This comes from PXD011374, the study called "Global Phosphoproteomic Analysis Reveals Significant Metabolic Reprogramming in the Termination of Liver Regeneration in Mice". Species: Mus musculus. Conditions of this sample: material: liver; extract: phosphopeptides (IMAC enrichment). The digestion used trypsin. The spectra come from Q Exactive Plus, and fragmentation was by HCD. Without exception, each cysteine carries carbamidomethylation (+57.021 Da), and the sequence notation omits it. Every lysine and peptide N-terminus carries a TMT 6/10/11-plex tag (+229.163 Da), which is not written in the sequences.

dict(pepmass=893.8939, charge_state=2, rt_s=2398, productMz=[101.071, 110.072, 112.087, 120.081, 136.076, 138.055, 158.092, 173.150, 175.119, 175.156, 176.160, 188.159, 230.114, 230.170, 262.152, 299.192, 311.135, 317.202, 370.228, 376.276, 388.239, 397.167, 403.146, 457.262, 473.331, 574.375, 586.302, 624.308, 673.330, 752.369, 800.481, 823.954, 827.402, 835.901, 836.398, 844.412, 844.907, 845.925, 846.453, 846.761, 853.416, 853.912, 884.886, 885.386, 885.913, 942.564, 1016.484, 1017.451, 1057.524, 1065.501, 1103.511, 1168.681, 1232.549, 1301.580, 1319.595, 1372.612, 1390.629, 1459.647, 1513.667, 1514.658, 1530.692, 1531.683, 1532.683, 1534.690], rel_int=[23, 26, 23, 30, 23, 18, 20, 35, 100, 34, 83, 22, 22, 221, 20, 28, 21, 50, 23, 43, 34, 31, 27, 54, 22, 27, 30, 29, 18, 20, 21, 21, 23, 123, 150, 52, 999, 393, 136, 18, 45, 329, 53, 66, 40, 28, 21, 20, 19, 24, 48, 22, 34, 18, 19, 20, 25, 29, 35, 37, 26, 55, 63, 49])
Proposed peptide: SAS[+79.9663]ESYTQSFQSR
ID confidence: low
Also possible: S[+79.9663]ASESYTQSFQSR (low)
From protein: Phosphatidylinositol 4-kinase type 2-alpha (Pi4k2a, Q2TBE6)
Ion assignments, assuming the first:
175.119: y_1
262.152: y_2
624.308: y_5
752.369: y_6
853.416: y_7
1016.484: y_8
1103.511: y_9
1232.549: y_10
317.202: b_1
388.239: b_2
158.092: y_1-17
1301.580: y_11-98
1372.612: y_12-98
370.228: b_2-18
457.262: b_3-98
586.302: b_4-98
673.330: b_5-98
836.398: b_6-98
1065.501: b_8-98
844.907: p-98(2+)
884.886: p-18(2+)
885.386: p-17(2+)
230.114: int(TQ)
101.071: Q immonium
112.087: R-17 immonium
120.081: F immonium
136.076: Y immonium
230.170: whole tag